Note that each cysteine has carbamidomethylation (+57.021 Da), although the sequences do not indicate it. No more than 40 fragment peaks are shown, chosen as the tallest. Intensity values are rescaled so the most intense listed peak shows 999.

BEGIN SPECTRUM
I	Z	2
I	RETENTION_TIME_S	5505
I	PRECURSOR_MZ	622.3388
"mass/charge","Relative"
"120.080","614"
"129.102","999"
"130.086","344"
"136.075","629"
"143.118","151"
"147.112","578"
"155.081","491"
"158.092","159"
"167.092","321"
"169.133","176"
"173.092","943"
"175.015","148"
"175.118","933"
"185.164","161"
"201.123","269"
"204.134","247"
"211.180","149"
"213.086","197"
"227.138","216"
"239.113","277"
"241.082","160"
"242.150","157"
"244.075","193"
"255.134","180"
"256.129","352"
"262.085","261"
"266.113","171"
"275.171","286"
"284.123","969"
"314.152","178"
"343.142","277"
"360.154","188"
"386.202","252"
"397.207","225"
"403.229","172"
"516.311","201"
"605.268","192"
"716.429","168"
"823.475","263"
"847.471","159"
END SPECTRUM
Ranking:
  (+26)-EQLMTVLQAGK (0.90)
Modifications: an acetaldehyde adduct on the N-terminus
Precursor error: -0.9 ppm
Matched intensity: 39%
Source protein: Myb-binding protein 1A (MYBBP1A, Q9BQG0)
Residues: 758-768
Organism: Homo sapiens
Stretches of unproven order: E1-Q2, T5-V6
Peak assignments: y1-H2O+ 129.102 | y1-NH3+ 130.086 | y1+ 147.112 | y2+ 204.134 | a2+ 256.129 | b2-H2O+ 266.113 | y3+ 275.171 | b2+ 284.123 | y4-NH3+ 386.202 | b3+ 397.207 | y4+ 403.229 | y5+ 516.311 | y7+ 716.429 | y8+ 847.471

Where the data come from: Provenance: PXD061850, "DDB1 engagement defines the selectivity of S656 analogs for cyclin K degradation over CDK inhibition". The material is from Homo sapiens. Recorded for this sample: strain: OCI-AML5; material: cells. Proteolytic enzyme: trypsin. Instrument: Q Exactive HF; fragmentation: HCD.